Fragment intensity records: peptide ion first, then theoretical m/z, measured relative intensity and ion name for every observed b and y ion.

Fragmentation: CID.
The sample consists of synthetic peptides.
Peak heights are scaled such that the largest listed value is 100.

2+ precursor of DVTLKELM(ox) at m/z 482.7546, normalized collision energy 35
166.053 5 y1
215.103 25 b2
279.137 3 y2
279.168 3 b5(2+)
316.150 10 b3
325.183 1 y5(2+)
375.707 17 y6(2+)
400.232 1 b7(2+)
408.180 3 y3
425.241 1 y7(2+)
429.234 6 b4
536.275 21 y4
557.329 2 b5
649.359 23 y5
686.372 4 b6
750.407 100 y6
799.456 14 b7
849.475 1 y7

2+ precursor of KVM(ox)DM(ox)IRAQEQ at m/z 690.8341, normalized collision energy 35
228.171 2 b2
276.119 2 y2
316.162 1 y5(2+)
319.138 1 b5(2+)
375.206 2 b3
404.178 2 y3
446.221 1 y7(2+)
453.730 1 b7(2+)
475.215 5 y4
489.249 4 b8(2+)
490.233 61 b4
553.278 21 b9(2+)
577.252 6 y9(2+)
617.800 38 b10(2+)
626.787 88 y10(2+)
631.316 21 y5
637.268 40 b5
744.400 10 y6
750.352 6 b6
891.435 100 y7
906.454 7 b7
977.491 4 b8
1006.462 9 y8
1105.549 4 b9
1153.498 17 y9
1234.592 5 b10
1252.566 13 y10

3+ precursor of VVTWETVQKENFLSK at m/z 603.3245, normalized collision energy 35
199.144 4 b2
234.145 1 y2
300.192 1 b3
347.229 1 y3
369.195 1 y6(2+)
433.243 1 y7(2+)
486.271 1 b4
494.297 2 y4
497.272 1 y8(2+)
536.295 1 b9(2+)
546.806 2 y9(2+)
597.330 25 y10(2+)
608.340 1 y5
615.314 1 b5
657.838 1 b11(2+)
661.851 7 y11(2+)
716.361 1 b6
731.372 1 b12(2+)
737.383 1 y6
754.891 10 y12(2+)
787.914 1 b13(2+)
805.415 100 y13(2+)
815.430 1 b7
854.949 3 y14(2+)
865.478 1 y7
943.488 1 b8
993.536 1 y8
1071.583 1 b9
1092.605 1 y9
1322.695 1 y11

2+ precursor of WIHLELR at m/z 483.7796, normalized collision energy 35
175.119 2 y1
265.668 1 y4(2+)
275.660 1 b4(2+)
288.203 26 y2
300.171 8 b2
334.198 100 y5(2+)
340.182 1 b5(2+)
390.740 7 y6(2+)
417.246 11 y3
437.230 18 b3
530.330 28 y4
550.314 3 b4
667.389 71 y5
679.356 14 b5
780.473 3 y6
792.440 1 b6

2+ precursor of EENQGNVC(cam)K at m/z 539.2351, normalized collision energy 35
259.092 14 b2
289.142 6 y5(2+)
307.143 69 y2
353.171 2 y6(2+)
373.135 6 b3
406.212 43 y3
410.193 32 y7(2+)
474.714 6 y8(2+)
501.194 18 b4
520.255 84 y4
577.276 100 y5
672.258 7 b6
705.335 21 y6
771.327 8 b7
819.378 16 y7
931.357 6 b8
948.420 3 y8